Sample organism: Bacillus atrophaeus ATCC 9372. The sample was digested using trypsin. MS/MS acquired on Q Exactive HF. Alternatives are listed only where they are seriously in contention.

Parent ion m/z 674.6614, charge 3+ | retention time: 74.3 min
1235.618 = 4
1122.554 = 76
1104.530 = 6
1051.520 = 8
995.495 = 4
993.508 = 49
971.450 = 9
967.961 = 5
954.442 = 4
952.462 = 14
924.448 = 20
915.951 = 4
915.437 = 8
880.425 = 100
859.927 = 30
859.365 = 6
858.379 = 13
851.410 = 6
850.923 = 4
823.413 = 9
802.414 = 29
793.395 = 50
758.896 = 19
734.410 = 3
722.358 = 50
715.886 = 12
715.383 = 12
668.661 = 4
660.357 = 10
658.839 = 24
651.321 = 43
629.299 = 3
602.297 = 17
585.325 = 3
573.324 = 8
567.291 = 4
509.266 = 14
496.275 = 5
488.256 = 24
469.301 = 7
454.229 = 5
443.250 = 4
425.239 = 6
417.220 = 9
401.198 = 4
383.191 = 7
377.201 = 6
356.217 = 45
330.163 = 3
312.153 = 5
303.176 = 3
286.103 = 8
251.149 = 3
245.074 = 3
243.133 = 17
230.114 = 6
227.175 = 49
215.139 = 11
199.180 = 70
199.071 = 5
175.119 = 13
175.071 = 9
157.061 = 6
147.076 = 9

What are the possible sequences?
1. SSEDSSLLADRGQQLMER (0.90)

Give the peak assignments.
175.119 → y1
509.266 → y8²⁺
602.297 → y10²⁺
658.839 → y11²⁺
715.383 → y12²⁺
758.896 → y13²⁺
802.414 → y14²⁺
859.927 → y15²⁺
924.448 → y16²⁺
967.961 → y17²⁺
175.071 → b2
330.163 → y5-NH3²⁺
850.923 → y15-H2O²⁺
851.410 → y15-NH3²⁺
157.061 → b2-H2O
286.103 → b3-H2O
147.076 → a2
715.886 → y12²⁺+i

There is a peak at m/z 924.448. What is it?
m/z 924.448 corresponds to y16²⁺, i.e. the last 16 residues (EDSSLLADRGQQLMER), charge 2+.

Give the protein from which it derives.
Enoyl-CoA hydratase (BATR1942_12030, A0ABM5LZS2), residues 72 to 89.